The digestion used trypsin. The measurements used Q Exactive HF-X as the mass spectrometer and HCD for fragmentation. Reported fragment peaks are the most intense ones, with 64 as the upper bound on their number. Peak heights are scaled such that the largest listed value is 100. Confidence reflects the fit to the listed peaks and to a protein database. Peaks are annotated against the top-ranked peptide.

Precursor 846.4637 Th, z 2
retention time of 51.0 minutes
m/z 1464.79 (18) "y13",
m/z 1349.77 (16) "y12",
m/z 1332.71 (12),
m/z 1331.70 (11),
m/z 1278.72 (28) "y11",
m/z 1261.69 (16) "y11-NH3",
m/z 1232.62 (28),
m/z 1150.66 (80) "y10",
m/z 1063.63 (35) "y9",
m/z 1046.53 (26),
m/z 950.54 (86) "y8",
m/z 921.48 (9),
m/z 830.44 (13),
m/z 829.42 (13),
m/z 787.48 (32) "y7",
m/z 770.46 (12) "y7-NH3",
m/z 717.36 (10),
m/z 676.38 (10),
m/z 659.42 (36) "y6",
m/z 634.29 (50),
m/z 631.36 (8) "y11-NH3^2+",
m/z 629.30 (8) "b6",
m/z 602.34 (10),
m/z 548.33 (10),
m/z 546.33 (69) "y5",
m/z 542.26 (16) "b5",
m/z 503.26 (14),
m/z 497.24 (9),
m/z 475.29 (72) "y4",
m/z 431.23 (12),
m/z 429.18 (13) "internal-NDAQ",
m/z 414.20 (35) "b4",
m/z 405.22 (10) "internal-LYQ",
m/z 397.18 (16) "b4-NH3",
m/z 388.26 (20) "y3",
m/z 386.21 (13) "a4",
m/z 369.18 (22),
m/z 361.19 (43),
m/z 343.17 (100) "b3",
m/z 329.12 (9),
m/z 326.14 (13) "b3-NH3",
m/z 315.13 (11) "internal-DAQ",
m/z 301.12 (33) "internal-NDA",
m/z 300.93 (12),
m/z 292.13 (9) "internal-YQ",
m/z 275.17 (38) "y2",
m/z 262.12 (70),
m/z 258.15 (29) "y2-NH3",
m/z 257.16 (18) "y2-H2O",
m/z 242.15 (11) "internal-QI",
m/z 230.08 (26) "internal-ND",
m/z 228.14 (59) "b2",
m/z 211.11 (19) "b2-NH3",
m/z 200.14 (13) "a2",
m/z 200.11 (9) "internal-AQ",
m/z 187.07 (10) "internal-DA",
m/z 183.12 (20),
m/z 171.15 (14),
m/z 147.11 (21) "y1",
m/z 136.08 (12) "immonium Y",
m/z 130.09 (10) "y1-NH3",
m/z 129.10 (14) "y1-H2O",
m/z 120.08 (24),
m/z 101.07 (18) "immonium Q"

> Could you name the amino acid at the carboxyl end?
Lysine (K)

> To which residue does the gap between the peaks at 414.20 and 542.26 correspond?
Peak-to-peak difference 128.06; matches glutamine (Q), residue mass 128.06.

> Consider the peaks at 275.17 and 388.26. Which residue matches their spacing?
Difference 113.09, in line with leucine or isoleucine (L/I) (residue mass 113.08).

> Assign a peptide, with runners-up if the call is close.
{"LNDAQSLYQIASIQK": "firm, 99%"}
Probable co-eluting peptide: FNVVSVSELDVNNQK/2 at m/z 846.44, with b2 262.12 | b3 361.19 | y4 503.26 | y6 717.36 | y7 830.44 | y9 1046.53 | y11 1232.62 | y12 1331.70